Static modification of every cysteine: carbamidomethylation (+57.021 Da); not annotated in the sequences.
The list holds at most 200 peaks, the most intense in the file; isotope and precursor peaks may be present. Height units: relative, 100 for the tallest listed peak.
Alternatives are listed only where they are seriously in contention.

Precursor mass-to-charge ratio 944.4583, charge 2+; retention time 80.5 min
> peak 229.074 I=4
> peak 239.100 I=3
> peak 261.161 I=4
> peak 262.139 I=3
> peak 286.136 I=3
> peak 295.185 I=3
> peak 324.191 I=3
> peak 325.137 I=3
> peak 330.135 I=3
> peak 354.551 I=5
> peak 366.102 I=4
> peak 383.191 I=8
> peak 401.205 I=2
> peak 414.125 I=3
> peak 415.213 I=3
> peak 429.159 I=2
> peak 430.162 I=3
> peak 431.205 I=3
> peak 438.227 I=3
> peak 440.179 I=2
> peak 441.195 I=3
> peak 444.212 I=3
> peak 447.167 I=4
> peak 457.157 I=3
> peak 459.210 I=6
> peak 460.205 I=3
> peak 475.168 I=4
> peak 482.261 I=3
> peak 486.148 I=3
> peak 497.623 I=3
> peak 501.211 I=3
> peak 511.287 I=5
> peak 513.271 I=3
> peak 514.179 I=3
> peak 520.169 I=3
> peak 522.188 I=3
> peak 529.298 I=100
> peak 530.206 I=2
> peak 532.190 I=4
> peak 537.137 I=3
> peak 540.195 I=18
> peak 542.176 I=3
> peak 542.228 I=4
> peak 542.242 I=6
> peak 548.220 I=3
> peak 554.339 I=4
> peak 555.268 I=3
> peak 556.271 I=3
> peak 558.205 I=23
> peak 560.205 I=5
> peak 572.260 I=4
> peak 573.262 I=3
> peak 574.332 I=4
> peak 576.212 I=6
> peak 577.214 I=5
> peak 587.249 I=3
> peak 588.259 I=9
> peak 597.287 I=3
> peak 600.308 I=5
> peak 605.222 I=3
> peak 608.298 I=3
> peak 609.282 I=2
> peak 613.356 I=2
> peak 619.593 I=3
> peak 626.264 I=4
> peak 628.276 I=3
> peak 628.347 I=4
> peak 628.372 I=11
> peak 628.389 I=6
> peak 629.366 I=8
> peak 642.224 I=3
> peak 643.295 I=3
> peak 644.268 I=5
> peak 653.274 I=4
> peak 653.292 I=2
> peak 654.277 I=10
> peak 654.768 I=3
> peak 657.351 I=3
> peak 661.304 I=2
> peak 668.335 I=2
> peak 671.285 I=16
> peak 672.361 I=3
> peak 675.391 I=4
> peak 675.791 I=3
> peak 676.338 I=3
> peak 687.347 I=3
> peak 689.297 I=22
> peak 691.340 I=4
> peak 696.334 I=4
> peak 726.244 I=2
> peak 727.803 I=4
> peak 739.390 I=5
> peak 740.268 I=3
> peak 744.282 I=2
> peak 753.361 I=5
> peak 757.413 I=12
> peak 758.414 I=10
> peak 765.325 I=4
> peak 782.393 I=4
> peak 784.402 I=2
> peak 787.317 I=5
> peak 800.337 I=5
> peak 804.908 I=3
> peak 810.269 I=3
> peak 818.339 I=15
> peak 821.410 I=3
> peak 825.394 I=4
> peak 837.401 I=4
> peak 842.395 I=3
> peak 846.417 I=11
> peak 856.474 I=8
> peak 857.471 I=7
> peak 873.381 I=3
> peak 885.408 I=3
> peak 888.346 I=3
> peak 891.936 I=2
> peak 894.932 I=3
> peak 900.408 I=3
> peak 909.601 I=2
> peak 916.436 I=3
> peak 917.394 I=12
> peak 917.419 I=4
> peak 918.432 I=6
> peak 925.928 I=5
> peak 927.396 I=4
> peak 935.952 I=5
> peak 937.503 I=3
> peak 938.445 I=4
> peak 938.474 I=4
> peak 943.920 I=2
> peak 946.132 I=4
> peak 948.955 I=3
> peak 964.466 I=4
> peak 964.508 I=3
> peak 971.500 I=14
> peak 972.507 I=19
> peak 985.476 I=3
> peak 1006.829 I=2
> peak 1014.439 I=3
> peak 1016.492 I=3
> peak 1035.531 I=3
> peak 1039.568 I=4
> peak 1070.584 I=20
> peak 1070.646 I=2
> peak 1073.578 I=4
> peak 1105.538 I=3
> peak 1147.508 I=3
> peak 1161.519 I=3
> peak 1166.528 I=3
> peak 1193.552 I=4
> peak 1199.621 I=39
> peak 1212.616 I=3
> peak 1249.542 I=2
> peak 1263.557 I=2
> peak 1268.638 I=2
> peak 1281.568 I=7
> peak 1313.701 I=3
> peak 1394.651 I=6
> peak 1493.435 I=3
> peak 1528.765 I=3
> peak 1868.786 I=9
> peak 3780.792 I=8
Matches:
* ETEDTIEVDVEVPGIDK (prob. 99%)
PTMs: none
Molecular formula: C80H130N18O34
Precursor mass error: +1.3 ppm
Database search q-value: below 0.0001
Residues the ladder does not order: E1-E3, P13-I15, D16-K17
Labelled peaks: y_2 (262.14), y_5 (529.30), y_6 (628.37), y_7 (757.41), y_8 (856.47), y_9 (971.50), y_10 (1070.58), y_11 (1199.62), y_11^2 (600.31), y_14 (1528.77), b_4 (475.17), b_5 (576.21), b_6 (689.30), b_7 (818.34), b_8 (917.42), y_4-NH3 (415.21), y_5-H2O (511.29), y_7-H2O (739.39), b_4-H2O (457.16), b_5-H2O (558.21), b_6-H2O (671.29), b_7-H2O (800.34), b_9-H2O (1014.44), a_5 (548.22), a_6 (661.30), precursor-NH3^2 (935.95), int. EVPG (383.19), int. EDTI (459.21), b_5 isotope (577.21), y_7 isotope (758.41), y_8 isotope (857.47)

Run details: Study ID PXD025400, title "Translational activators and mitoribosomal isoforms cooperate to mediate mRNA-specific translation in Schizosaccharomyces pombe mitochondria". Species sampled: Schizosaccharomyces pombe 927. The digesting enzyme was trypsin. The instrument used was timsTOF Pro.